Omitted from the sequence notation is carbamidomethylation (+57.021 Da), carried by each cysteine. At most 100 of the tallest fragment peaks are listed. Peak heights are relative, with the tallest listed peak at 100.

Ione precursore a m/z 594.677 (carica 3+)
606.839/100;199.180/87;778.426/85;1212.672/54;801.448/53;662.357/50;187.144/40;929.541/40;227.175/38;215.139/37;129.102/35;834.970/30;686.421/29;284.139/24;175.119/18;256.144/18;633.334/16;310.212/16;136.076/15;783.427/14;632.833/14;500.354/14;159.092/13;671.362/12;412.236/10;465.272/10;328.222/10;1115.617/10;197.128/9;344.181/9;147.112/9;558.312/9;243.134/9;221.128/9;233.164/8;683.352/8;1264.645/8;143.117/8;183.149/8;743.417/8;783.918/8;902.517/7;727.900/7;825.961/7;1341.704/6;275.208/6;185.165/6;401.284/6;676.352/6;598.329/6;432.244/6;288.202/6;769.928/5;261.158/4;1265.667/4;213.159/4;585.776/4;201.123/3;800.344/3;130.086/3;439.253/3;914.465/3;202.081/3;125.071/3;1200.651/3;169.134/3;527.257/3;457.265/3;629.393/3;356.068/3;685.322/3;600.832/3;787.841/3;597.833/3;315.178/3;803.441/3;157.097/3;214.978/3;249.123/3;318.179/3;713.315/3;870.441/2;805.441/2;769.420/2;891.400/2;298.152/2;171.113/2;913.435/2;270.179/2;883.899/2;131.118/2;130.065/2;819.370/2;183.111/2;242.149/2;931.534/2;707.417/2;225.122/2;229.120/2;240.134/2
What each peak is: 159.092 -> imm W | 175.119 -> y1 | 185.165 -> internal-VL-CO | 187.144 -> internal-LT-CO | 197.128 -> internal-LT-H2O | 199.180 -> a2 | 201.123 -> internal-EV-CO | 213.159 -> internal-VL | 215.139 -> internal-LT | 225.122 -> internal-LE-H2O | 227.175 -> b2 | 229.120 -> internal-EV | 243.134 -> internal-LE | 256.144 -> internal-PW-CO | 284.139 -> internal-PW | 288.202 -> y2 | 310.212 -> b3-H2O | 315.178 -> internal-WK | 328.222 -> b3 | 344.181 -> internal-TLE | 401.284 -> y3 | 412.236 -> internal-PWK | 457.265 -> internal-LTLE | 465.272 -> y8^2+ | 500.354 -> y4 | 527.257 -> internal-PWKD | 558.312 -> y9^2+ | 597.833 -> y10-H2O^2+ | 598.329 -> y10-NH3^2+ | 606.839 -> y10^2+ | 629.393 -> y5 | 632.833 -> b11-H2O^2+ | 633.334 -> b11-H2O^2+ isotope | 662.357 -> y11-H2O^2+ | 671.362 -> y11^2+ | 686.421 -> y6 | 727.900 -> y12^2+ | 769.420 -> y13-H2O^2+ | 778.426 -> y13^2+ | 783.427 -> y7-H2O | 801.448 -> y7 | 825.961 -> y14-H2O^2+ | 834.970 -> y14^2+ | 929.541 -> y8 | 1115.617 -> y9 | 1212.672 -> y10 | 1264.645 -> b11-H2O | 1341.704 -> y11
Likeliest peptide: ILTLEPWKDGEVLLR
Probability: 0.99
Not ruled out: n/a
Formula: C83H136N20O23
Monoisotopic mass: 1781.0087 Da
Share of listed intensity explained: 80%
Bonds covered: 14 of 14
Residues whose order the peaks leave open: none

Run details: This one is from Nasonia vitripennis. The enzyme used for digestion was trypsin. The instrument in this experiment was Q Exactive HF.